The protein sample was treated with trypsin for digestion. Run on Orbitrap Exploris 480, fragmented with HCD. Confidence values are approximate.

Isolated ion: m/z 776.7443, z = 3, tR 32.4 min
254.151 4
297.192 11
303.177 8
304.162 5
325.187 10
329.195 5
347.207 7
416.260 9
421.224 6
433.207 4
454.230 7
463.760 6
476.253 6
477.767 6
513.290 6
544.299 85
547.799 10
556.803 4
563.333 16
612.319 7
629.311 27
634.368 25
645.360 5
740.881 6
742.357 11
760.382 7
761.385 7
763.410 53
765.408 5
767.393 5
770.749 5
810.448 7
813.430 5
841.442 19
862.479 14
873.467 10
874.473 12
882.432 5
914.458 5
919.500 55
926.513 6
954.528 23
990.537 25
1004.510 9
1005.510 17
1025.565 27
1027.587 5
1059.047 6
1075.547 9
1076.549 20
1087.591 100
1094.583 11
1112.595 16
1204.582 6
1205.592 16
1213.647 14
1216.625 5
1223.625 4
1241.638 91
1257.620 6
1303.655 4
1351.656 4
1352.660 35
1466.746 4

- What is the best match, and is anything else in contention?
  #1 VLDEREVLASEPAGVEAFLQR (confidence 99%)

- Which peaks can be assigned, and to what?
  303.177 y2, 325.187 internal-PAGV, 416.260 y3, 421.224 b7(2+), 454.230 internal-PAGVE, 477.767 b8(2+), 513.290 b9(2+), 544.299 y10(2+), 547.799 b10-H2O(2+), 556.803 b10(2+), 563.333 y4, 612.319 b11-H2O(2+), 634.368 y5, 763.410 y6, 770.749 p-H2O(3+), 841.442 b7, 862.479 y7, 919.500 y8, 954.528 b8, 990.537 y9, 1025.565 b9, 1087.591 y10, 1094.583 b10-H2O, 1112.595 b10, 1213.647 a11, 1216.625 y11, 1223.625 b11-H2O, 1241.638 b11, 1303.655 y12, 1466.746 b14
Looks chimeric with: AKFEAMIDDLIER/2 at m/z 775.90, with 304.162 y2, 347.207 b3, 476.253 b4, 645.360 y5, 760.382 y6, 873.467 y7, 1004.510 y8, 1075.547 y9, 1204.582 y10, 1351.656 y11